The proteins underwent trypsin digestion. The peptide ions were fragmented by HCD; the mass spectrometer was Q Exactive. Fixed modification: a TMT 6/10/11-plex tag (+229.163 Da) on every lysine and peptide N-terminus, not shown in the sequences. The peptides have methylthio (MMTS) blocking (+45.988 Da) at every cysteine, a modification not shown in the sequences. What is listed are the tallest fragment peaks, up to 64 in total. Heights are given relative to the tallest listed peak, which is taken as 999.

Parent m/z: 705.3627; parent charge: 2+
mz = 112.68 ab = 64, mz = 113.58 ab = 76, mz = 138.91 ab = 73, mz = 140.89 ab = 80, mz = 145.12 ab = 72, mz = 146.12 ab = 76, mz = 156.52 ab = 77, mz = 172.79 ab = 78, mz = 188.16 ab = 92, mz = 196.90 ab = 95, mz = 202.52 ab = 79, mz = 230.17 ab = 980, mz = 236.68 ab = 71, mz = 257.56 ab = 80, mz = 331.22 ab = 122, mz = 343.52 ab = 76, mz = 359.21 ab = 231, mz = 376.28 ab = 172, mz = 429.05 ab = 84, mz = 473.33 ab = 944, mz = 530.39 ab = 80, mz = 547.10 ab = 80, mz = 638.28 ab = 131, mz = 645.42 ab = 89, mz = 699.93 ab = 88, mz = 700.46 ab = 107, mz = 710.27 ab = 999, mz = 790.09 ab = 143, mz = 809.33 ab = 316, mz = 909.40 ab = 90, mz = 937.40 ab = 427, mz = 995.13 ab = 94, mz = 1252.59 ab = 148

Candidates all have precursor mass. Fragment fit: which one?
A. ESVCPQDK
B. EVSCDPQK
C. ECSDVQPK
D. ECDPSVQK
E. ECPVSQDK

(C)
b and y ions with a match: 2 for A, 3 for B, 7 for C, 2 for D and 2 for E.

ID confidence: 98%
Assignments: 230.17: whole tag, 331.22: a1, 359.21: b1, 376.28: y1, 473.33: y2, 700.46: y4, 710.27: b4, 809.33: b5, 909.40: a6, 937.40: b6